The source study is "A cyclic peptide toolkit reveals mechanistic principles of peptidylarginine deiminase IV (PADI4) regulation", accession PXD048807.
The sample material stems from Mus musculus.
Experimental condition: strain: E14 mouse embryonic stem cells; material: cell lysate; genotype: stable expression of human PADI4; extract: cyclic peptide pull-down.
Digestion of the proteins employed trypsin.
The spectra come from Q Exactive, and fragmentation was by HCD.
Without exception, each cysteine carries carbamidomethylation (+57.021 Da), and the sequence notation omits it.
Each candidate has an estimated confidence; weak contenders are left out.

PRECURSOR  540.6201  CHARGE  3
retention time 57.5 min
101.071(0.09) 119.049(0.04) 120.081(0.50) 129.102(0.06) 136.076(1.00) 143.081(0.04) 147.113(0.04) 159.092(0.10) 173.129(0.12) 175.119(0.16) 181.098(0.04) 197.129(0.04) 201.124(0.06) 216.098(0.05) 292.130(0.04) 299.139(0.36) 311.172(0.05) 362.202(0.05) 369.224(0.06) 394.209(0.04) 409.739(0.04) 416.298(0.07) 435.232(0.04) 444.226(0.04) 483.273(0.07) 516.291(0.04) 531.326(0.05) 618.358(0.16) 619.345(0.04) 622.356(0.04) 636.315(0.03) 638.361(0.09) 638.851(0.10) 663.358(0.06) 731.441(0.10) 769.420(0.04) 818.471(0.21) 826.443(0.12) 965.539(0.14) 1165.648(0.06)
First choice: YYQSLFSLSDLKR
Match probability: 99%
Molecular formula: C75H114N18O22
Matched intensity: 77%
From protein: Ribosomal oxygenase 2 (Riox2, Q8CD15)
Species: Mus musculus
Stretches of unproven order: Y1-Q3, S4-L5, L11-K12
Fragment ions: 136.076 immonium Y; 120.081 immonium F; 299.139 a2; 818.471 y7; 618.358 y5; 175.119 y1; 965.539 y8; 173.129 int(SL-CO); 638.851 y11-NH3++; 731.441 y6; 638.361 y11-H2O++; 101.071 immonium Q; 416.298 y3; 483.273 y8++; 1165.648 y10; 201.124 int(SL); 531.326 y4; 216.098 int(QS); 292.130 int(YQ); 409.739 y7++